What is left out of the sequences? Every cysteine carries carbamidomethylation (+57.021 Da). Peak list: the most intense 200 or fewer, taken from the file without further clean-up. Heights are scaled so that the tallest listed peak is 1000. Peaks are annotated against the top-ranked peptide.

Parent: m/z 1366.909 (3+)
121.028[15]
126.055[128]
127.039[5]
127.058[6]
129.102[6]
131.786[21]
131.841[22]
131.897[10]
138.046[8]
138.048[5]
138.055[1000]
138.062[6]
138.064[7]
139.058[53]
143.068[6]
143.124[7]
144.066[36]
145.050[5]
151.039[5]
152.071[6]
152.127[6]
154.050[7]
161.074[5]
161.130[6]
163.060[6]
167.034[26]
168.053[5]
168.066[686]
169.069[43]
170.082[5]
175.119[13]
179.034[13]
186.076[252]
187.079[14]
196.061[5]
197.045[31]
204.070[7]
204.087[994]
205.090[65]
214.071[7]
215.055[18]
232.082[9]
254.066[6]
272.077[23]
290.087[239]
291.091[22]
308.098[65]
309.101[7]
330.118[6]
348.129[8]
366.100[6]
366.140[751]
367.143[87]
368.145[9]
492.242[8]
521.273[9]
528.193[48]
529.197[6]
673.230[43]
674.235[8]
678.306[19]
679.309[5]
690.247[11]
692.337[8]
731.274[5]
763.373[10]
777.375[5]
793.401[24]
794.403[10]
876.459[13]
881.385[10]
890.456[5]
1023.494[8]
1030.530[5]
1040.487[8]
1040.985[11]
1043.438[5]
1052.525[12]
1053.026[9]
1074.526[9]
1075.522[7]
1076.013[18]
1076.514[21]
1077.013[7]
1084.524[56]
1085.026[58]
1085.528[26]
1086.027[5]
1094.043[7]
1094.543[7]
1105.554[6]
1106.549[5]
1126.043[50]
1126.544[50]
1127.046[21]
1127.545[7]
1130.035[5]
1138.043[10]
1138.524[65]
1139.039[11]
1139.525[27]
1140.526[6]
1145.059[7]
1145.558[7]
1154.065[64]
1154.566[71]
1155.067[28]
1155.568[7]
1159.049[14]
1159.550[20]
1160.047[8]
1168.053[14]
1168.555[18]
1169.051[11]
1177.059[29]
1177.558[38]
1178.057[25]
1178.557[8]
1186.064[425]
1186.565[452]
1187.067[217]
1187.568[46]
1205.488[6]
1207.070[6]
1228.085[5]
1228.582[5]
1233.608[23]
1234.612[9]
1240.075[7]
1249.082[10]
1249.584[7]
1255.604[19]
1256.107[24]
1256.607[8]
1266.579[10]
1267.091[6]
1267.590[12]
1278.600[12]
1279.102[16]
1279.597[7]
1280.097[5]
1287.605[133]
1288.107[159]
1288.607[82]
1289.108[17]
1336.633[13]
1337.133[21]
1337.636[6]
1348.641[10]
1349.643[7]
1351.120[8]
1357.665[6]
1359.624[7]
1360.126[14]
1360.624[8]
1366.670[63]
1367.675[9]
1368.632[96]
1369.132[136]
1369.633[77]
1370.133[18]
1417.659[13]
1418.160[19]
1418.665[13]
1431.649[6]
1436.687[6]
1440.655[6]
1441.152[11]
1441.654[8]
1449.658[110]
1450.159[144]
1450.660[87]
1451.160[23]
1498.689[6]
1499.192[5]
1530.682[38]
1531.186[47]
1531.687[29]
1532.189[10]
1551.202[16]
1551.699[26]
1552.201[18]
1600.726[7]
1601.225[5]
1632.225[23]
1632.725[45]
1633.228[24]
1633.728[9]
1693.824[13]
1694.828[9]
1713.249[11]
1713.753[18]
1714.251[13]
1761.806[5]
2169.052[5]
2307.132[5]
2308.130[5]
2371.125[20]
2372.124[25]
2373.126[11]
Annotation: 175.12 y1 +R, 876.46 b9, 1138.52 b11 +M[Oxidation]D, 1693.82 b17, 1074.53 b11-CH4SO, 138.06 HexNAc fragment oxonium, 144.07 HexNAc fragment oxonium, 168.07 HexNAc-2H2O oxonium, 186.08 HexNAc-H2O oxonium, 204.09 HexNAc oxonium, 290.09 NeuGc-H2O oxonium, 308.10 NeuGc oxonium, 366.14 HexHexNAc oxonium, 528.19 Hex2HexNAc oxonium, 1084.52 Y0++, 1186.06 Y1++, 1287.61 Y2++, 1368.63 Y3++, 1449.66 Y4++, 1530.68 Y5++, 2371.13 Y1, 139.06 HexNAc fragment oxonium iso1, 169.07 HexNAc-2H2O oxonium iso1, 187.08 HexNAc-H2O oxonium iso1, 205.09 HexNAc oxonium iso1, 291.09 NeuGc-H2O oxonium iso1, 309.10 NeuGc oxonium iso1, 367.14 HexHexNAc oxonium iso1, 368.15 HexHexNAc oxonium iso2, 529.20 Hex2HexNAc oxonium iso1, 1075.52 b11-CH4SO iso1, 1085.03 Y0++ iso1, 1085.53 Y0++ iso2, 1086.03 Y0++ iso3, 1139.53 b11 iso1, 1140.53 b11 iso2, 1186.57 Y1++ iso1, 1187.07 Y1++ iso2, 1187.57 Y1++ iso3, 1288.11 Y2++ iso1, 1288.61 Y2++ iso2, 1289.11 Y2++ iso3, 1369.13 Y3++ iso1, 1369.63 Y3++ iso2, 1370.13 Y3++ iso3, 1450.16 Y4++ iso1, 1450.66 Y4++ iso2, 1451.16 Y4++ iso3, 1531.19 Y5++ iso1, 1531.69 Y5++ iso2, 1532.19 Y5++ iso3, 1694.83 b17 iso1, 2372.12 Y1 iso1, 2373.13 Y1 iso2
Potential peptides:
* YKGTAGNALM[Oxidation]DGASQLVGEN[Glycan:HexNAc4Hex5NeuGc1]R via the M+1 peak	90%
Modified residues: oxidation on M10 and an N-glycan of composition HexNAc4Hex5NeuGc1 on N20
Elemental formula: C162H265N33O87S
Monoisotopic mass: 4096.7047 Da
Explained intensity: 78%
Backbone bonds with an ion: 4 of 20
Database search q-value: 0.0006
Protein: Fibrinogen beta chain (Fgb, Q8K0E8)
Residues: 365-385
Order taken from the database: Y1-L9, M10-D11, G12-V17, G18-N20

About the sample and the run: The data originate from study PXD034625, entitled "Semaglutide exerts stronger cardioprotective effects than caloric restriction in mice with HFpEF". The sample was prepared from Mus musculus. The sample: material: blood plasma. Cleaved with trypsin. The experiment used HCD for fragmentation.